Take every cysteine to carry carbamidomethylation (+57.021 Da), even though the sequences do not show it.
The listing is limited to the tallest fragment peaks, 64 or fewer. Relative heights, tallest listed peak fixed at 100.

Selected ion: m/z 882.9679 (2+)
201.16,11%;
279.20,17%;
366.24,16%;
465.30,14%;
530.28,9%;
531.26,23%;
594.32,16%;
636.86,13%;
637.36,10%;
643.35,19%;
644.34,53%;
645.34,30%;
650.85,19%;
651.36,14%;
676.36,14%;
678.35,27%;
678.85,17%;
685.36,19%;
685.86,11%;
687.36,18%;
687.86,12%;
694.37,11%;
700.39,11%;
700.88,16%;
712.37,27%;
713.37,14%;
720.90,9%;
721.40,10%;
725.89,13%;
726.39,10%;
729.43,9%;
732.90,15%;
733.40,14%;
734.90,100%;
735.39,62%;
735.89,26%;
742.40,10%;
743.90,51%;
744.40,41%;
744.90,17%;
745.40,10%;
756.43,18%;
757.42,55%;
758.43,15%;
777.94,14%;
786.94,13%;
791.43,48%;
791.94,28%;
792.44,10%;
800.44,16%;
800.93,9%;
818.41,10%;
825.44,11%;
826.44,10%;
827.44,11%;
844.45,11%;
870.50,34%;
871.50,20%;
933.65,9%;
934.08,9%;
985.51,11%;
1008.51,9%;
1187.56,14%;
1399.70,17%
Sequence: GKETDLLLDDSLVSIF
Probability correct: 99%
Modifications: none; Chemical formula: C79H129N17O28; Calculated mass: 1763.9193 Da; Share of listed intensity explained: 44%; Backbone bonds with an ion: 9 of 15; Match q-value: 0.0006; Protein: Peroxiredoxin-5, mitochondrial (PRDX5, P30044); Residues: 158-173; Order taken from the database: G1-D5, D10-S11, I15-F16
Labelled peaks:
201.16,11% "unassigned";
279.20,17% "y2";
366.24,16% "y3";
465.30,14% "y4";
530.28,9% "unassigned";
531.26,23% "b5";
594.32,16% "b11^2";
636.86,13% "unassigned";
637.36,10% "unassigned";
643.35,19% "unassigned";
644.34,53% "b6";
645.34,30% "unassigned";
650.85,19% "b12^2";
651.36,14% "unassigned";
676.36,14% "unassigned";
678.35,27% "unassigned";
678.85,17% "unassigned";
685.36,19% "unassigned";
685.86,11% "unassigned";
687.36,18% "unassigned";
687.86,12% "unassigned";
694.37,11% "unassigned";
700.39,11% "b13^2";
700.88,16% "unassigned";
712.37,27% "unassigned";
713.37,14% "unassigned";
720.90,9% "unassigned";
721.40,10% "unassigned";
725.89,13% "unassigned";
726.39,10% "unassigned";
729.43,9% "a7";
732.90,15% "unassigned";
733.40,14% "unassigned";
734.90,100% "b14-H2O^2";
735.39,62% "unassigned";
735.89,26% "unassigned";
742.40,10% "unassigned";
743.90,51% "b14^2";
744.40,41% "unassigned";
744.90,17% "unassigned";
745.40,10% "unassigned";
756.43,18% "unassigned";
757.42,55% "b7";
758.43,15% "b7+i";
777.94,14% "unassigned";
786.94,13% "unassigned";
791.43,48% "b15-H2O^2";
791.94,28% "unassigned";
792.44,10% "unassigned";
800.44,16% "unassigned";
800.93,9% "unassigned";
818.41,10% "unassigned";
825.44,11% "unassigned";
826.44,10% "unassigned";
827.44,11% "unassigned";
844.45,11% "unassigned";
870.50,34% "b8";
871.50,20% "b8+i";
933.65,9% "unassigned";
934.08,9% "unassigned";
985.51,11% "b9";
1008.51,9% "y9";
1187.56,14% "b11";
1399.70,17% "b13"

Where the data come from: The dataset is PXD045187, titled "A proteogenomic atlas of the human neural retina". Species: Homo sapiens. Recorded for this sample: material: neural retina; clinical group: healthy (no visual impairment). Protease used: chymotrypsin. Acquisition instrument: timsTOF Pro 2. Fragment tolerance: 0.5 m/z.